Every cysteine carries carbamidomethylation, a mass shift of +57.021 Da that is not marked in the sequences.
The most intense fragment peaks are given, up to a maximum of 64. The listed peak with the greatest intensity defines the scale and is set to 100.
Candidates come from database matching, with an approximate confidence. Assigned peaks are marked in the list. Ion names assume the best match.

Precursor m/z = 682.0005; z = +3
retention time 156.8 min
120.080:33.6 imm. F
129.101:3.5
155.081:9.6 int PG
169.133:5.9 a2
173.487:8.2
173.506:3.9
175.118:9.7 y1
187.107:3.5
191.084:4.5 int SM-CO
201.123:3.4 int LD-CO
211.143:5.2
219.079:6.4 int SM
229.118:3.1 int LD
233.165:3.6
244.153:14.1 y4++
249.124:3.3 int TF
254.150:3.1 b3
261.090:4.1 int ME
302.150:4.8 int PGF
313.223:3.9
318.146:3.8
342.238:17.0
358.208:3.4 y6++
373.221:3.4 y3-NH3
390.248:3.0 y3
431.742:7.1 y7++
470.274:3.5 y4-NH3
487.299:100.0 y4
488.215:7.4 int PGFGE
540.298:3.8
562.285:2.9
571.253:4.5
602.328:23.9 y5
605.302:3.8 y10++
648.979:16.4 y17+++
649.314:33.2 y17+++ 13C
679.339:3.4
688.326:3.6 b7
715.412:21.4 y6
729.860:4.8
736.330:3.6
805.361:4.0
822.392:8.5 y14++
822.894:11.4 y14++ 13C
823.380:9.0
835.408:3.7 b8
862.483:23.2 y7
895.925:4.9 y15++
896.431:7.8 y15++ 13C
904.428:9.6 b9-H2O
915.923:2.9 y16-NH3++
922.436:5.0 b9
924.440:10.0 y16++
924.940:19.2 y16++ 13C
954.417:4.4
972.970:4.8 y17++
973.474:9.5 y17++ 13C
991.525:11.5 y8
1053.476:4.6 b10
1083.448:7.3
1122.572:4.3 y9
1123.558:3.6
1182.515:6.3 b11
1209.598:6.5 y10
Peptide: VPGFGETFSMEFLDPSKR
Probability correct: 99%
Mods: none
Elemental formula: C93H138N22O28S
Monoisotopic mass: 2042.9772 Da
Error: +1.2 ppm
Organism: Mus musculus
Measured neutral mass: 2042.980 Da
Residues whose order the peaks leave open: G5-T7, S16-K17

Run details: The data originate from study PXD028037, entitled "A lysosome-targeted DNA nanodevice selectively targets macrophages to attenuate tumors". In terms of species, the sample is from Mus musculus. The study asks why tumor-associated macrophages cross-present antigens poorly, linking this to hyperactive lysosomal cysteine protease activity, and tests a lysosome-targeted DNA nanodevice (E64-DNA) that inhibits these proteases in mouse tumor models. Proteomics compared whole-cell lysates of M1 and M2 bone marrow-derived macrophages and sorted M1-like and M2-like tumor-associated macrophages. For digestion, trypsin was used. Precursors were fragmented using HCD; instrument: Orbitrap Fusion Lumos.